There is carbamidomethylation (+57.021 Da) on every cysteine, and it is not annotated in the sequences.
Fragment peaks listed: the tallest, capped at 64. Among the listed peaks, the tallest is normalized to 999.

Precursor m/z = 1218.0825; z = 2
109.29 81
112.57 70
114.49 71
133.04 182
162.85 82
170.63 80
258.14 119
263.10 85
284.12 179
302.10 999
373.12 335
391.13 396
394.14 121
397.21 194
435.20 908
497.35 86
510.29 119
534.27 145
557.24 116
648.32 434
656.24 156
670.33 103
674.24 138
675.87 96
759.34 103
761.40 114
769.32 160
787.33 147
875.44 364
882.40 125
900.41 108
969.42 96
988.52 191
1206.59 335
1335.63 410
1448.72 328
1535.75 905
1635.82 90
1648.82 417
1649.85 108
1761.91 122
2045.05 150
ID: TECPDALLSLEW[+31.9898]LNLNVCQK - good
Mods: dioxidation on W12; Calculated mass: 2434.1508 Da; Error: -0.2 ppm; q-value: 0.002; Precursor neutral mass: 2434.150 Da; Residues the ladder does not order: T1-C3, P4-A6, C18-K20
What each peak is:
immonium C(cam): 133.04
y2-NH3: 258.14
PDA internal: 284.12
b3-H2O: 373.12
b3: 391.13
PDAL internal: 397.21
y3: 435.20
PDALL internal: 510.29
y4: 534.27
y5: 648.32
b6-H2O: 656.24
b6: 674.24
a7: 759.34
y6: 761.40
b7-H2O: 769.32
b7: 787.33
y7: 875.44
b8-H2O: 882.40
b8: 900.41
b9-H2O: 969.42
y8: 988.52
y9: 1206.59
y10: 1335.63
y11: 1448.72
y12: 1535.75
y13: 1648.82
y14: 1761.91
y17: 2045.05

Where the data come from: Sampled organism(s): Arabidopsis thaliana. Sample details: strain: Columbia-0; genotype: wild type. The protein sample was treated with trypsin for digestion. Precursors were fragmented using HCD; instrument: Q Exactive HF.